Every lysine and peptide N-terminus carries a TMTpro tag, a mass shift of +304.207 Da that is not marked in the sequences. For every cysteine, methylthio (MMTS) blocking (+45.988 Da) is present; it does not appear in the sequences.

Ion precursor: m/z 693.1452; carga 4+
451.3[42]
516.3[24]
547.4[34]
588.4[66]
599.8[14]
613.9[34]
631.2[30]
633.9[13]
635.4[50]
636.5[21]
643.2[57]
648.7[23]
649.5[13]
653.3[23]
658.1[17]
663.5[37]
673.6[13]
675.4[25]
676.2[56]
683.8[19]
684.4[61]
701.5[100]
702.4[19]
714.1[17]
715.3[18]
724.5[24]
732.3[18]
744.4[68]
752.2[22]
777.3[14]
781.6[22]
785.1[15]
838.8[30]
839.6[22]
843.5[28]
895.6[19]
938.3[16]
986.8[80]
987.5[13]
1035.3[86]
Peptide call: LAVLPPELAHTTELHVLDVAGNR
Confidence: firm
Modified residues: only the fixed ones
Formula: C118[13C]7H206N32[15N]2O36
Calculated mass: 2768.5510 Da
Error: +0.3 ppm
Share of listed intensity explained: 62%
Source protein: Protein scribble homolog (SCRIB, Q14160)
Order taken from the database: L1-V3, E7-A9, T11-E13, L14-H15, V19-R23
Interpreted peaks: 516.3 -> y5, 631.2 -> y6, 744.4 -> y7, 843.5 -> y8, 547.4 -> y10 2+, 781.6 -> y14 2+, 938.3 -> y17 2+, 986.8 -> y18 2+, 658.1 -> y18 3+, 1035.3 -> y19 2+, 588.4 -> b3, 701.5 -> b4, 895.6 -> b6, 673.6 -> b10 2+, 838.8 -> b13 2+, 643.2 -> b15 3+, 676.2 -> b16 3+, 653.3 -> y12-H2O 2+, 785.1 -> b19 3+ or y22 3+, 702.4 -> b4 iso1

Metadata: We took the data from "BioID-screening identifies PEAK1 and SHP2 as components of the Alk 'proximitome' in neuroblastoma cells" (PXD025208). This sample is of Homo sapiens origin. Recorded for this sample: strain: neuroblastoma cell line expressing inducible ALK-BirA*; material: cells; extract: streptavidin pull-down of biotinylated proteins. Digestion of the proteins employed trypsin. The spectra come from Orbitrap Fusion Lumos, and fragmentation was by CID. Expect fragment mass errors of up to 0.5 m/z.